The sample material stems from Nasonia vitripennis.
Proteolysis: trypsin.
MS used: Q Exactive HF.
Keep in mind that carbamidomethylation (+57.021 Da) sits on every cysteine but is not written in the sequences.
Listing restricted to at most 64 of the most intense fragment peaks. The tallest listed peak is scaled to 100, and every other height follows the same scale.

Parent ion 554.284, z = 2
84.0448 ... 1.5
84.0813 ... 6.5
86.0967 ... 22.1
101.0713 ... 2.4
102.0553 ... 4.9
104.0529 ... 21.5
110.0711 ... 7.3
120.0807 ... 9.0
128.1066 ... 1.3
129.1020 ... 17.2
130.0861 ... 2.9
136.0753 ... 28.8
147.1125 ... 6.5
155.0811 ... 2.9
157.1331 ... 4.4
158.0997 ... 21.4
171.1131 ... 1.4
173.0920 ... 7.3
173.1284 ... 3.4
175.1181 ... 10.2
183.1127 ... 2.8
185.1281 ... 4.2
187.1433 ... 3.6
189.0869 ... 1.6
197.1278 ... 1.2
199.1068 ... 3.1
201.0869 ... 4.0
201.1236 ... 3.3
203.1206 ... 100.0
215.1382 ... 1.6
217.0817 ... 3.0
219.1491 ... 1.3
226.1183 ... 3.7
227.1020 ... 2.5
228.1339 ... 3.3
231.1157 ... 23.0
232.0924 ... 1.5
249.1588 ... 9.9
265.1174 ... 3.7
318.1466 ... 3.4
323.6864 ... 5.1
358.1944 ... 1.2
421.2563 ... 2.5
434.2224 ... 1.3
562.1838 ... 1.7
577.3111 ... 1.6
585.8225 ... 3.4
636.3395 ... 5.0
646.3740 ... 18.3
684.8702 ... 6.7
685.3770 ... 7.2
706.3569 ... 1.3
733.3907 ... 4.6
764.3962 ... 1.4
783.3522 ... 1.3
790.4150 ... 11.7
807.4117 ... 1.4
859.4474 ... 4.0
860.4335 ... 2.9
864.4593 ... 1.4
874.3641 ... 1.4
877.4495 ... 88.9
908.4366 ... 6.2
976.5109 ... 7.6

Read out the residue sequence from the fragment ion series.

Charge 2+ and m/z 554.284 put the neutral mass of the precursor at 1106.553 Da.

y ladder from the C-terminus, baseline water + proton = 19.018:
y1 175.1181: +156.1003 = R
y3 421.2563: +246.1382 = a gap that may be F + V (this step gives no order)
y5 646.3740: +225.1177 = a gap that may be P + Q (this step gives no order)
y6 733.3907: +87.0167 = S
y7 790.4150: +57.0243 = G
y8 877.4495: +87.0345 = S
y9 976.5109: +99.0614 = V
Step from the last y ion to MH+: 131.05 = M

b ladder (N-terminus first), start = proton (1.007):
b2 231.1157: +230.1084 = a gap that may be E + T, or M + V (this step gives no order)
b3 318.1466: +87.0309 = S

Reading, N- to C-terminus: MVSGS<225.1177><246.1382>R (unresolved stretches are given as masses).

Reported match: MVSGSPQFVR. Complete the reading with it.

The gap of 225.1177 is PQ, calculated 225.111.
The gap of 246.1382 is FV, calculated 246.137.
Its calculated mass is 1106.554 Da, and the precursor gives 1106.553.

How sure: high
Peaks accounted for: 84.0448 is Q-NH3 immonium, 101.0713 is Q immonium, 104.0529 is M immonium, 120.0807 is F immonium, 175.1181 is y1, 203.1206 is a2, 226.1183 is internal PQ, 231.1157 is b2, 232.0924 is internal SGS, 318.1466 is b3, 323.6864 is y5^2, 358.1944 is y6-H2O^2, 421.2563 is y3, 646.3740 is y5, 733.3907 is y6, 790.4150 is y7, 859.4474 is y8-H2O, 860.4335 is y8-NH3, 877.4495 is y8, 976.5109 is y9